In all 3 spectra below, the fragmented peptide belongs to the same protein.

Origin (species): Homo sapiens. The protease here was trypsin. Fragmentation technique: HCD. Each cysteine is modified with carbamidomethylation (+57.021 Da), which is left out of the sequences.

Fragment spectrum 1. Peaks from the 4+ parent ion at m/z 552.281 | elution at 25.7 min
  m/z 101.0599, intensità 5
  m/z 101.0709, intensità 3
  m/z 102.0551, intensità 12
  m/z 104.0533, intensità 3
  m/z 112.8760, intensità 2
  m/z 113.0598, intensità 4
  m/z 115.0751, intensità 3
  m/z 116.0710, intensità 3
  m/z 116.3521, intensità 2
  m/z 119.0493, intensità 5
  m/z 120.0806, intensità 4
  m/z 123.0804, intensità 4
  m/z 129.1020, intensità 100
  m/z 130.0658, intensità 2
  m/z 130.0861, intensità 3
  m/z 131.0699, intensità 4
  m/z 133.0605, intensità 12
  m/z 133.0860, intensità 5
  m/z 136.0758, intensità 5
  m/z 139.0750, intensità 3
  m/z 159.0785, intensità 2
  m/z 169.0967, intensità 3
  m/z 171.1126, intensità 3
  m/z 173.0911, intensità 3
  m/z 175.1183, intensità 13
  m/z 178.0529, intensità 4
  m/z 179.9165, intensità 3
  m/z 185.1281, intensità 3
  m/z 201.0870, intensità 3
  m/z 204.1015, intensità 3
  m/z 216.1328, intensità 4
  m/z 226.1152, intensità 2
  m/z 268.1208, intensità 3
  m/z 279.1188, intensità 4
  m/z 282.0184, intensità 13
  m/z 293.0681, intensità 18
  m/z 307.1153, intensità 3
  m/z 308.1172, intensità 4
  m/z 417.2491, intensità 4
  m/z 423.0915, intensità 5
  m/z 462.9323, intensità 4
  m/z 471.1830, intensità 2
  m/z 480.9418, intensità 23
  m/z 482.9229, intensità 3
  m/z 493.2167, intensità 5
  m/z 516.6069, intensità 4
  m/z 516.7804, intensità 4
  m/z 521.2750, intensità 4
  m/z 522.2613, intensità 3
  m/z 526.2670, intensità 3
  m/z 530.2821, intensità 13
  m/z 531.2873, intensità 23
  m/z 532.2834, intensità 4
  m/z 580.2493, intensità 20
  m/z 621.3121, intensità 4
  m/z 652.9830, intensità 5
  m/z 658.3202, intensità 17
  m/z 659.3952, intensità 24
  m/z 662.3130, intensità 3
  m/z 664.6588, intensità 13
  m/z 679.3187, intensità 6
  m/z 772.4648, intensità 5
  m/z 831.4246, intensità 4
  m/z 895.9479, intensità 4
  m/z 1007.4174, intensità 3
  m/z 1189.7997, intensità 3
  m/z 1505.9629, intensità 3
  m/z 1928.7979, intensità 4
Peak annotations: 175.1183 -> y1 | 417.2491 -> y3 | 531.2873 -> y4 | 772.4648 -> y6 | 516.6069 -> y12+++ | 831.4246 -> y13++ | 895.9479 -> y14++ | 621.3121 -> y15+++ | 216.1328 -> b2 | 173.0911 -> b3++ | 101.0709 -> Imm-Q | 102.0551 -> Imm-E | 104.0533 -> Imm-M
Top hit: SKEAENSRLCMQIKNLER (confidence 99%)

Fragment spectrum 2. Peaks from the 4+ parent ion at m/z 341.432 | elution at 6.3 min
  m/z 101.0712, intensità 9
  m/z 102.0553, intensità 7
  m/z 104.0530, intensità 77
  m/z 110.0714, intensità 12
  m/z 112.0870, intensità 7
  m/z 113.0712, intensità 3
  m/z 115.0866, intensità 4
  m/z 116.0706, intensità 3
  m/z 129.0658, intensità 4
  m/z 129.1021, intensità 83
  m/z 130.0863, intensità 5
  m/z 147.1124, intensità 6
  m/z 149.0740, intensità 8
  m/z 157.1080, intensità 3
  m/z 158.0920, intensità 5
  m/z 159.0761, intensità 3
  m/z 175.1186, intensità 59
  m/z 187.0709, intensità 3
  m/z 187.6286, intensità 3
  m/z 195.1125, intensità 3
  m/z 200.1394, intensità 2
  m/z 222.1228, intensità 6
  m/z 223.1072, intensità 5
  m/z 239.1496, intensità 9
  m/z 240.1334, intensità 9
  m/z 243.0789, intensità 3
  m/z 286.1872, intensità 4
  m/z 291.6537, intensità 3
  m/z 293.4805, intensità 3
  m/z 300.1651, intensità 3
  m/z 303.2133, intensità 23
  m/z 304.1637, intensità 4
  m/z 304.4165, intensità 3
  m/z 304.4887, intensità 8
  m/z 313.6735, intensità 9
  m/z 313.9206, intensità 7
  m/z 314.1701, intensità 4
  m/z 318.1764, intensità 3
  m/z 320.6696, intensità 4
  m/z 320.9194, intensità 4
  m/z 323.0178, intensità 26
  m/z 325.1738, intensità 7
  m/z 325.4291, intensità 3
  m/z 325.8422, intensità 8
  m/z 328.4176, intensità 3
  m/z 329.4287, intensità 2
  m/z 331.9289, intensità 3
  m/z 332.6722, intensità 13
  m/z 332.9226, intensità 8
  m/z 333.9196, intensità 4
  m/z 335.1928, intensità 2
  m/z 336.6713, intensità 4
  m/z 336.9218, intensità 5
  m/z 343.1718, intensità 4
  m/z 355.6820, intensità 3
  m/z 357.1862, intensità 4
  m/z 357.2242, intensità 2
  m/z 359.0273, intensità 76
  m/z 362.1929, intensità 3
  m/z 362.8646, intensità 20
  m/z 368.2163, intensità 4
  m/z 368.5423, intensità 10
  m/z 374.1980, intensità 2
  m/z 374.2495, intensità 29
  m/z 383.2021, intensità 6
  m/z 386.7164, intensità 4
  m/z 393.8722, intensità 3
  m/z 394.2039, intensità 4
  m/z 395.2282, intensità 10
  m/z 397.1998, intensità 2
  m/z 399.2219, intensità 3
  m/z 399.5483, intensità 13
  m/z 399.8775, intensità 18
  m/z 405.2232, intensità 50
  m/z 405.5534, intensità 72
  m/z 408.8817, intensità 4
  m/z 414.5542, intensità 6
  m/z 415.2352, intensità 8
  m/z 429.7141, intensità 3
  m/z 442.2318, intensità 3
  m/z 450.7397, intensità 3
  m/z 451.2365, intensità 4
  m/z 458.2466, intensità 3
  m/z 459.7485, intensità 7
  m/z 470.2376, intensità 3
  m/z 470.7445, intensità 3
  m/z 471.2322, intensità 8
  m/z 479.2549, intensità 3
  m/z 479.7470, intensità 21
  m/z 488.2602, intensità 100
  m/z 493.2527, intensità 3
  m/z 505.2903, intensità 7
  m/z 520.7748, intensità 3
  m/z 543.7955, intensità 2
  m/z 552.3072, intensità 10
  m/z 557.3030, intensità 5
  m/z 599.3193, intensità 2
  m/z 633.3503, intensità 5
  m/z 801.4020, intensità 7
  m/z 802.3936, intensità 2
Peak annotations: 175.1186 -> y1 | 303.2133 -> y2 | 374.2495 -> y3 | 187.6286 -> y3++ | 505.2903 -> y4 | 633.3503 -> y5 | 395.2282 -> y6++ | 459.7485 -> y7++ | 488.2602 -> y8++ | 325.8422 -> y8+++ | 552.3072 -> y9++ | 368.5423 -> y9+++ | 429.7141 -> b7++ | 157.1080 -> y1-H2O | 158.0920 -> y1-NH3 | 286.1872 -> y2-NH3 | 357.2242 -> y3-NH3 | 386.7164 -> y6-NH3++ | 450.7397 -> y7-H2O++ | 451.2365 -> y7-NH3++ | 479.2549 -> y8-H2O++ | 479.7470 -> y8-NH3++ | 543.7955 -> y9-NH3++ | 243.0789 -> b2-NH3 | 343.1718 -> int(GER) | 471.2322 -> int(GERQ) | 101.0712 -> Imm-Q | 102.0553 -> Imm-E | 104.0530 -> Imm-M | 112.0870 -> Imm-R-NH3
Top hit: MQKGERQMAKR (confidence 99%)

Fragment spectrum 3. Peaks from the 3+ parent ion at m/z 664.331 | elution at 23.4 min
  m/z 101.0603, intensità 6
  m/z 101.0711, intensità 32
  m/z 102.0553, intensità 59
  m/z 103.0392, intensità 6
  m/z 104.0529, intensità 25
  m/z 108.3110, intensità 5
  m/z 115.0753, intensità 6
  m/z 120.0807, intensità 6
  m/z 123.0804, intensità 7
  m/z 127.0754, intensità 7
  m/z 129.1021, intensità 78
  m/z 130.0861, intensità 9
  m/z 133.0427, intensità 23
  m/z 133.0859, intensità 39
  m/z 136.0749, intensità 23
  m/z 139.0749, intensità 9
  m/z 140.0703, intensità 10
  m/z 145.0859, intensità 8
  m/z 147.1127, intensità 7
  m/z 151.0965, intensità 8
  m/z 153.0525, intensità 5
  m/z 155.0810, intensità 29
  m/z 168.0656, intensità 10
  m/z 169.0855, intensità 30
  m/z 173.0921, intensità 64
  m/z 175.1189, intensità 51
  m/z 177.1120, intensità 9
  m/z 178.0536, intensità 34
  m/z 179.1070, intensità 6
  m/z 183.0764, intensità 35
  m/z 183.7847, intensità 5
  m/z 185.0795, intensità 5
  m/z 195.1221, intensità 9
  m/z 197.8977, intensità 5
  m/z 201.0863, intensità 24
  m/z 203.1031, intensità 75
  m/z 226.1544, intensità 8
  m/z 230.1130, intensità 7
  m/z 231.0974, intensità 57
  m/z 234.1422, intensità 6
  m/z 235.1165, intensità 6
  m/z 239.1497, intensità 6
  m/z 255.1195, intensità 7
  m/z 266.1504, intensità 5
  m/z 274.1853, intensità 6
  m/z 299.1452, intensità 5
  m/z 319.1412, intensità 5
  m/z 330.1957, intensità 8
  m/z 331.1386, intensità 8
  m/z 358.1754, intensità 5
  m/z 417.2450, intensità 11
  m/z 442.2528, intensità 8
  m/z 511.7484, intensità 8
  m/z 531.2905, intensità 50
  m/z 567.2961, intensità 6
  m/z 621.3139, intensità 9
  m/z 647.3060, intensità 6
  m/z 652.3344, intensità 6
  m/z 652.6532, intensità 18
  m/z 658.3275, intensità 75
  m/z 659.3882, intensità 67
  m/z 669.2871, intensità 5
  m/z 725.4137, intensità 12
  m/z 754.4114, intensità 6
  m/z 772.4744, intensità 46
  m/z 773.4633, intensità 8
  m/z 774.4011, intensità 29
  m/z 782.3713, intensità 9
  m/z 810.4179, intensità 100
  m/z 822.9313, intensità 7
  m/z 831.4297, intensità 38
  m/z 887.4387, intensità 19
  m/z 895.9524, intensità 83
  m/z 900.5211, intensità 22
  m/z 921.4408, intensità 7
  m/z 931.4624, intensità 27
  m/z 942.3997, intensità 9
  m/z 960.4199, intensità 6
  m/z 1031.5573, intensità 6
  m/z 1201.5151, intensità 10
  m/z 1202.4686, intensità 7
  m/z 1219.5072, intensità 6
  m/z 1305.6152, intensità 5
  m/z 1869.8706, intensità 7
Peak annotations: 175.1189 -> y1 | 417.2450 -> y3 | 531.2905 -> y4 | 266.1504 -> y4++ | 659.3882 -> y5 | 330.1957 -> y5++ | 772.4744 -> y6 | 900.5211 -> y7 | 1031.5573 -> y8 | 774.4011 -> y12++ | 831.4297 -> y13++ | 895.9524 -> y14++ | 931.4624 -> y15++ | 621.3139 -> y15+++ | 201.0863 -> b2 | 960.4199 -> b8 | 1219.5072 -> b10 | 442.2528 -> y7-NH3++ | 822.9313 -> y13-NH3++ | 887.4387 -> y14-NH3++ | 183.0764 -> b2-H2O | 669.2871 -> b6-H2O | 782.3713 -> b7-H2O | 942.3997 -> b8-H2O | 1201.5151 -> b10-H2O | 102.0553 -> a1 | 173.0921 -> a2 | 658.3275 -> prec-H2O+++ | 101.0711 -> Imm-Q | 104.0529 -> Imm-M | 133.0427 -> Imm-C(cam)
Top hit: EAENSRLCMQIKNLER (confidence 99%)

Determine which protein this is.
Outer dense fiber protein 2 (ODF2, Q5BJF6).

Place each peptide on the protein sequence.
MQKGERQMAKR (143-153), SKEAENSRLCMQIKNLER (355-372), EAENSRLCMQIKNLER (357-372).

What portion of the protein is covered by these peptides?
They account for 29 of the protein's 829 residues (3%).